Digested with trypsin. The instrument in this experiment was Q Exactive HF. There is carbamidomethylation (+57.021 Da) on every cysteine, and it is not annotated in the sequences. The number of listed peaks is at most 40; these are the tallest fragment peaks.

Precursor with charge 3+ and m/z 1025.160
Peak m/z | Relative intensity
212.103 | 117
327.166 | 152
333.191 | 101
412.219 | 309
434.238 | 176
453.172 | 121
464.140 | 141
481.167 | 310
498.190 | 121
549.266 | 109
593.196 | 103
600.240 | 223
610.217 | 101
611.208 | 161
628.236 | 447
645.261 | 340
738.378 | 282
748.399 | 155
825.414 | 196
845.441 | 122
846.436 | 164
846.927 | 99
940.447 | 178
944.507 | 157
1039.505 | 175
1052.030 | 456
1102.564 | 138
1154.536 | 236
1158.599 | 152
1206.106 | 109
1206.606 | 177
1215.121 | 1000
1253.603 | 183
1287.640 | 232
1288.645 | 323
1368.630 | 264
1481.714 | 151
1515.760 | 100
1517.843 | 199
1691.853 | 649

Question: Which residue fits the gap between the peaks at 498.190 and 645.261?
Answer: Measured gap 147.071 versus residue mass 147.068: a match to phenylalanine (F).

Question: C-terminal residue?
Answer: Lysine, K.

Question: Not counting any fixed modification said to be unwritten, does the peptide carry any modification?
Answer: Nope.

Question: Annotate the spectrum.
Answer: {"212.103": "internal PN", "327.166": "internal PQT", "333.191": "y2", "412.219": "internal PEGK", "434.238": "y3", "481.167": "b5-NH3", "498.190": "b5", "549.266": "y4", "628.236": "b6-NH3", "645.261": "b6", "825.414": "y6", "846.436": "y14^2+", "940.447": "y7", "1039.505": "y8", "1052.030": "y18^2+", "1102.564": "y19^2+", "1154.536": "y9", "1206.106": "y21-H2O^2+", "1206.606": "y21-NH3^2+", "1215.121": "y21^2+", "1253.603": "y10", "1288.645": "y22^2+", "1368.630": "y11", "1481.714": "y12", "1691.853": "y14"}

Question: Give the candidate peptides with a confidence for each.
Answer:
  DGPNNFPQTPEGKPLLDVDVDYLDTWK, good, 90%